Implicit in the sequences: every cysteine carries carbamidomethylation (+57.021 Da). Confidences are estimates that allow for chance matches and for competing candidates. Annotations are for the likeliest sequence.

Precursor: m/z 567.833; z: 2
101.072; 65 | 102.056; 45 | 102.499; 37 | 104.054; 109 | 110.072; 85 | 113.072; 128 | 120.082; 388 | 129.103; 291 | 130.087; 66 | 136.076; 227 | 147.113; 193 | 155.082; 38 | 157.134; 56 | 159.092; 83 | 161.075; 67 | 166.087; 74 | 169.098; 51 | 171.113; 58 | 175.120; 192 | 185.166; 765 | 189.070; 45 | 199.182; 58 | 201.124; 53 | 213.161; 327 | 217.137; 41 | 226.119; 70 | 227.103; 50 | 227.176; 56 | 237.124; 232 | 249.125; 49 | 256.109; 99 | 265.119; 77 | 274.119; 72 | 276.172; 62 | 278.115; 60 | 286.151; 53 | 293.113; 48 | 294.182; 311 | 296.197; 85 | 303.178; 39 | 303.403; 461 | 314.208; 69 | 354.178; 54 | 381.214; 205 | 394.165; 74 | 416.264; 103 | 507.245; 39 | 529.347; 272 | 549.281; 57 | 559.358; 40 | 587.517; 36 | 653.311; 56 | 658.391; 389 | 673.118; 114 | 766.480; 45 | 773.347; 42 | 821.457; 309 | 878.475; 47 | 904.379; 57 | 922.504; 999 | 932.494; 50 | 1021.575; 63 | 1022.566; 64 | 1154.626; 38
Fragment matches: 175.120 [y1]; 303.178 [y2]; 416.264 [y3]; 529.347 [y4]; 658.391 [y5]; 821.457 [y6]; 922.504 [y7]; 1021.575 [y8]; 213.161 [b2]; 314.208 [b3]; 286.151 [y2-NH3]; 296.197 [b3-H2O]; 185.166 [a2]; 199.182 [int(LL-CO)]; 201.124 [int(VT)]; 227.176 [int(LL)]; 237.124 [int(TY-CO)]; 265.119 [int(TY)]; 293.113 [int(YE)]; 394.165 [int(TYE)]; 507.245 [int(TYEL)]; 101.072 [immonium Q]; 102.056 [immonium E]; 136.076 [immonium Y]
Peptide matches:
* LVTYELLQR 99%
PTMs: none; Monoisotopic mass: 1133.6445 Da; Matched intensity: 54%; Bond coverage: 8 of 8; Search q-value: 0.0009; Neutral mass: 1133.651 Da; Termini: one end was not made by the enzyme

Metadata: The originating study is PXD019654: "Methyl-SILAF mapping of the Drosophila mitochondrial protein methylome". Species of origin: Drosophila melanogaster. For digestion, trypsin was used. Spectra were acquired by HCD fragmentation.